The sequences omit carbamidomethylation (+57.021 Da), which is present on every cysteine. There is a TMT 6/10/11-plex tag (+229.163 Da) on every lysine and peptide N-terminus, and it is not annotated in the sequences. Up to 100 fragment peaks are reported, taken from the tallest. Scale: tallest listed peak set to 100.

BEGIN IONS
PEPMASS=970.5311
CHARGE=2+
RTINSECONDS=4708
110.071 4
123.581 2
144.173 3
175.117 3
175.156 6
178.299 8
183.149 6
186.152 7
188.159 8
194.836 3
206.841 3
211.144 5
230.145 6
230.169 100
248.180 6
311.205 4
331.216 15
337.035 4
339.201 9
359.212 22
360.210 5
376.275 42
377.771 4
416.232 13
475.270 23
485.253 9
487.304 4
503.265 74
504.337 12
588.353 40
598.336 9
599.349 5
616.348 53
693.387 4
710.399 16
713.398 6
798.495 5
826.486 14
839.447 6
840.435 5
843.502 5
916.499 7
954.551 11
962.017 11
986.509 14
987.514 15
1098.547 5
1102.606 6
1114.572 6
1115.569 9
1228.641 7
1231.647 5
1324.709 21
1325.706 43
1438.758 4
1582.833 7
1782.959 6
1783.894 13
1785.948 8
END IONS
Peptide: EGSLPLQYEW[Trp->Kynurenin]QK
Probability: 0.90
Modified residues: oxidation to kynurenine on W10 | Formula: C83[13C]8H140N18[15N]2O26 | Calculated mass: 1939.0457 Da | Mass error: +1.0 ppm | Explained intensity: 73% | Cleavages seen: 9 of 11 | Source protein: Coxsackievirus and adenovirus receptor (CXADR, P78310) | Taxon: Homo sapiens | Neutral mass: 1939.048 Da | Order taken from the database: Y8-W10
Peak assignments: 376.275 y1; 504.337 y2; 986.509 y5; 1114.572 y6; 1324.709 y8; 359.212 b1; 416.232 b2; 503.265 b3; 616.348 b4; 713.398 b5; 826.486 b6; 954.551 b7; 487.304 y2-17; 710.399 y9-18^2; 485.253 b3-18; 598.336 b4-18; 1228.641 b9-18; 331.216 a1; 475.270 a3; 588.353 a4; 798.495 a6; 962.017 prec-17^2; 183.149 int LP-28; 211.144 int LP; 339.201 int PLQ; 230.169 tag ion; 987.514 y5 isotope

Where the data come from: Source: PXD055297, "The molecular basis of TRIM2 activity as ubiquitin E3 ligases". Organisms in this study: Homo sapiens and Mus musculus. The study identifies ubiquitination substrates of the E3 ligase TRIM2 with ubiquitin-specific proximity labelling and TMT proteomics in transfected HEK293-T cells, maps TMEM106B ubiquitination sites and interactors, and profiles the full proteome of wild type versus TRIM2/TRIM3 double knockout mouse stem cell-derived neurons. Conditions of this sample: method: TMT isobaric labelling, high pH reversed-phase fractionation, nanoLC-MS/MS DDA; fraction: fraction 3. Enzyme used for proteolysis: trypsin. Tandem mass spectra were obtained by HCD.